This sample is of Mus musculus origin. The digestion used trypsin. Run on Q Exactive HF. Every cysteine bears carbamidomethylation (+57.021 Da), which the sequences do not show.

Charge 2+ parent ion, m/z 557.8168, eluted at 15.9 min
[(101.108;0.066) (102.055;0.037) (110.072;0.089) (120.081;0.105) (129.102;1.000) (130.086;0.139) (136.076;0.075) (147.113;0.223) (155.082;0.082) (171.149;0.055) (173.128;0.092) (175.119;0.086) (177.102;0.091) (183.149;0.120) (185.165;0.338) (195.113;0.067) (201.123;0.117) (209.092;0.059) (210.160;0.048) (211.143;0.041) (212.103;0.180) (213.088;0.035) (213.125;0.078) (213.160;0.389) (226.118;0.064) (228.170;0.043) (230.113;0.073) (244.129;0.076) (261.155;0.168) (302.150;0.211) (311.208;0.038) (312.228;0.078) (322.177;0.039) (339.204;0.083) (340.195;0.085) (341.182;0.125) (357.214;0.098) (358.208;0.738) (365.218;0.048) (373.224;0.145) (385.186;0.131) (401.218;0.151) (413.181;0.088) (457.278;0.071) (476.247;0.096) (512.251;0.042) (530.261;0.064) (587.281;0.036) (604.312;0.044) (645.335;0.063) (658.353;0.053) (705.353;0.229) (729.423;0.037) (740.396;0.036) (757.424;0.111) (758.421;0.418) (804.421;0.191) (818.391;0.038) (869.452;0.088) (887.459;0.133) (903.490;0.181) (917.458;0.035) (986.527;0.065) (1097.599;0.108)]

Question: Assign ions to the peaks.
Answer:
101.108 a1
102.055 imm(E)
120.081 imm(F)
129.102 y1-H2O
130.086 y1-NH3
147.113 y1
210.160 b2-H2O
211.143 b2-NH3
228.170 b2
244.129 y2-NH3
261.155 y2
302.150 int(PGF)
339.204 b3-H2O
340.195 y3-H2O
341.182 y3-NH3
357.214 b3
358.208 y3
401.218 int(PGFV)
457.278 y4
476.247 b9-NH3^2
658.353 b6
729.423 a7
740.396 b7-NH3
757.424 b7
758.421 y7
869.452 y8-H2O
887.459 y8
986.527 y9

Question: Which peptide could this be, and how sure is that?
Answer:
1. KVEPGFVPNK - secure

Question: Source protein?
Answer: Serine/threonine-protein kinase 32C (Stk32c, Q8QZV4), residues 366 to 375.